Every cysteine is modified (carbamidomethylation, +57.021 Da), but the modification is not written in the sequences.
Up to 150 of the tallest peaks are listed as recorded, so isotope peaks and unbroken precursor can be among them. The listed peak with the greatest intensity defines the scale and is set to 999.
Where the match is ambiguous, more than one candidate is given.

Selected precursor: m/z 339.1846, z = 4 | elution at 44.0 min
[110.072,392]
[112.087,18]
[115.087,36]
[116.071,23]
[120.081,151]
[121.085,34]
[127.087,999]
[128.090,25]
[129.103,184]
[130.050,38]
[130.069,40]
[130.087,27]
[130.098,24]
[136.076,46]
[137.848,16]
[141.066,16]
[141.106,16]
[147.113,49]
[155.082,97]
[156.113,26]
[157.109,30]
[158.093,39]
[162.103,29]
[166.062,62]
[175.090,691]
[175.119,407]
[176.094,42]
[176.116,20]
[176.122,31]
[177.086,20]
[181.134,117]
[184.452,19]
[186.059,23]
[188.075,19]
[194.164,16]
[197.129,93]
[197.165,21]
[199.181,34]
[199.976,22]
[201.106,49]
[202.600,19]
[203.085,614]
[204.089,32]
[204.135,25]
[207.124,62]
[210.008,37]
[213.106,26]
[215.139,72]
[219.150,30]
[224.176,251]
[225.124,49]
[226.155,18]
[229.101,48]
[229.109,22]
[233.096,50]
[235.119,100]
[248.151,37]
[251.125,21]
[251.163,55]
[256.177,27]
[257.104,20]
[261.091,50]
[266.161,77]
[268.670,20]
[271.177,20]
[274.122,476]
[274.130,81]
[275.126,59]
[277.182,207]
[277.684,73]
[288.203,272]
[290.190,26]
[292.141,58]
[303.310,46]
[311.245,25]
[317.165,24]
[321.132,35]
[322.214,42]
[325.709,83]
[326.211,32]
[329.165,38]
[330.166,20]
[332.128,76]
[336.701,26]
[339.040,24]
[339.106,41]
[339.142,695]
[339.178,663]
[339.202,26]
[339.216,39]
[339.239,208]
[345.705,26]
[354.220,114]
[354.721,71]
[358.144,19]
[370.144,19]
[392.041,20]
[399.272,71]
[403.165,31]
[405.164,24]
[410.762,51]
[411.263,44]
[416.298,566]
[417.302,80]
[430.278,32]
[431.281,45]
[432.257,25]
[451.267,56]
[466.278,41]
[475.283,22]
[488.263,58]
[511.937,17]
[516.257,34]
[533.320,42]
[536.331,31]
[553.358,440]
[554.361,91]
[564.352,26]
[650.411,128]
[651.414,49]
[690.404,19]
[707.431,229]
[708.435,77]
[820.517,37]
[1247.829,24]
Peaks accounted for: y1 +R at 175.119 | y2 +I at 288.203 | y3 +K at 416.298 | y4 +H at 553.358 | y4++ at 277.182 | y5 +P at 650.411 | y5++ at 325.709 | y6 +G at 707.431 | y6++ at 354.220 | y7 +L at 820.517 | y7++ at 410.762 | y8++ +E at 475.283 | b2 +AM at 203.085 | b3 +A at 274.122 | b4 +M at 405.164 | y1-H2O at 157.109 | y1-NH3 at 158.093 | y2-NH3 at 271.177 | y3-NH3 at 399.272 | y4-NH3 at 536.331 | y4-NH3++ at 268.670 | y6-NH3 at 690.404 | y6-NH3++ at 345.705 | y8-H2O++ at 466.278 | a2 at 175.090 | int GP-CO at 127.087 | int GP at 155.082 | int PH-CO at 207.124 | int ME-CO at 233.096 | int PH at 235.119 | int ME at 261.091 | int HK at 266.161 | int GPH at 292.141 | int AME at 332.128 | imm H at 110.072 | imm R-NH3 at 112.087 | int GP-CO isotope at 128.090 | a2 isotope at 176.094 | y1 isotope at 176.122 | b2 isotope at 204.089 | b3 isotope at 275.126 | y4++ isotope at 277.684 | y5++ isotope at 326.211 | y6++ isotope at 354.721 | y7++ isotope at 411.263 | y3 isotope at 417.302 | y4 isotope at 554.361 | y5 isotope at 651.414 | y6 isotope at 708.435
Call: AMAMELGPHKIR [99%]
PTMs: none
Elemental formula: C58H100N18O15S2
Mass error: +2.7 ppm
Explained intensity: 62%
Bonds covered: 10 of 11
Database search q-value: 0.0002
Protein: Carbonyl reductase [NADPH] 2 (Cbr2, P08074)
Protein's organism: Mus musculus
Measured neutral mass: 1352.709 Da
Residues whose order the peaks leave open: A1-M2

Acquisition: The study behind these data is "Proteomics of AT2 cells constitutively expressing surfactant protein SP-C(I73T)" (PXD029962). Source organism: Mus musculus. The sample: strain: C57BL/6J; material: isolated lung alveolar type 2 cells; genotype: wild type (WT/CreERT). The sample was digested using trypsin. Fragmentation by HCD; spectra measured on Q Exactive HF.